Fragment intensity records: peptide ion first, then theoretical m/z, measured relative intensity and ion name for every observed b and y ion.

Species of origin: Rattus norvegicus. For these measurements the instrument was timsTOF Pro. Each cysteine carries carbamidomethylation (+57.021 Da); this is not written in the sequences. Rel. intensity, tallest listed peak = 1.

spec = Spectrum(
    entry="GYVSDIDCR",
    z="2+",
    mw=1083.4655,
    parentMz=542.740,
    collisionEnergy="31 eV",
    mass_to_charge=[320.160, 335.150, 450.177, 563.261, 678.288, 765.320, 864.388],
    height=[0.245, 0.305, 0.228, 0.201, 0.668, 1.000, 0.366],
    ion=["b3", "y2", "y3", "y4", "y5", "y6", "y7"]
)

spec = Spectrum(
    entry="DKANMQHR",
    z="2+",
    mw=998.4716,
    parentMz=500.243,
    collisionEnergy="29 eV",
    mass_to_charge=[244.129, 315.166, 429.209, 440.236, 571.277, 685.320, 756.357, 825.367],
    height=[0.275, 0.546, 0.051, 0.377, 0.551, 1.000, 0.801, 0.194],
    ion=["b2", "b3", "b4", "y3", "y4", "y5", "y6", "b7"]
)

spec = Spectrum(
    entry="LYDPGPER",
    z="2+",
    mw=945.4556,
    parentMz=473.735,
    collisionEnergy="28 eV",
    mass_to_charge=[277.155, 304.162, 392.182, 458.236, 555.289, 670.315, 833.379],
    height=[0.478, 0.532, 0.450, 0.604, 1.000, 0.928, 0.478],
    ion=["b2", "y2", "b3", "y4", "y5", "y6", "y7"]
)

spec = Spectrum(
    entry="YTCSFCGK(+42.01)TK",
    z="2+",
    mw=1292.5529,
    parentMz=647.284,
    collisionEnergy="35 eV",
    mass_to_charge=[248.160, 418.266, 425.149, 475.287, 512.181, 635.318, 659.249, 782.387, 819.280, 869.419, 1029.449, 1046.407, 1130.497],
    height=[0.385, 0.449, 0.431, 0.560, 0.991, 0.789, 0.670, 0.697, 0.101, 1.000, 0.542, 0.569, 0.349],
    ion=["y2", "y3", "b3", "y4", "b4", "y5", "b5", "y6", "b6", "y7", "y8", "b8", "y9"]
)